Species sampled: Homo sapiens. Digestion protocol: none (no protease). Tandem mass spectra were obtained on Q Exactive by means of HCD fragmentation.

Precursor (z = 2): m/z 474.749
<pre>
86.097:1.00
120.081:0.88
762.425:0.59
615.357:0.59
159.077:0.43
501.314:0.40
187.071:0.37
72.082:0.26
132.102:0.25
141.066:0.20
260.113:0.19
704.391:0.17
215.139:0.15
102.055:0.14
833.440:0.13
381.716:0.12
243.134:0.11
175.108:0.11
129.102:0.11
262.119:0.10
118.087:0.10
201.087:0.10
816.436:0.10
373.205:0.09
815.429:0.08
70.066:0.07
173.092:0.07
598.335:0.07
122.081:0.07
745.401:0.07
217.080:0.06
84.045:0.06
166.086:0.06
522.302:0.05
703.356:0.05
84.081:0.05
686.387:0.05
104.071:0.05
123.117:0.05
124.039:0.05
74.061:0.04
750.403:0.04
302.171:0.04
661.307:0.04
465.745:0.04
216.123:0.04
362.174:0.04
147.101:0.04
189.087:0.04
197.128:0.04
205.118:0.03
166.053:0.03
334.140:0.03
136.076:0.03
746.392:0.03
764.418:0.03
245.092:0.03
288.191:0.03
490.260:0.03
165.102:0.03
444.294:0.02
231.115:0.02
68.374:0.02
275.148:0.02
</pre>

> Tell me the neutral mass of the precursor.
It comes to 947.483 Da, via (m/z − 1.00728) × 2.

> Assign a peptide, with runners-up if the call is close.
GEFNGRIGV
Posterior probability: 0.99

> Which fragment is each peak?
72.08 imm(V)
84.05 imm(E-H2O)
86.10 imm(L/I)
102.06 imm(E)
118.09 y1
120.08 imm(F)
159.08 a2
175.11 y2
187.07 b2
262.12 internal FN
288.19 y3
334.14 b3
373.21 y7-NH3²⁺
381.72 y7²⁺
444.29 y4
465.75 precursor-H2O²⁺
501.31 y5
598.34 y6-NH3
615.36 y6
661.31 b6
745.40 y7-NH3
762.43 y7

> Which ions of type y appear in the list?
y1, y2, y3, y4, y5, y6 and y7.

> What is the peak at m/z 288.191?
The peak at m/z 288.191 comes from y3, that is, the last 3 residues (IGV), charge 1+.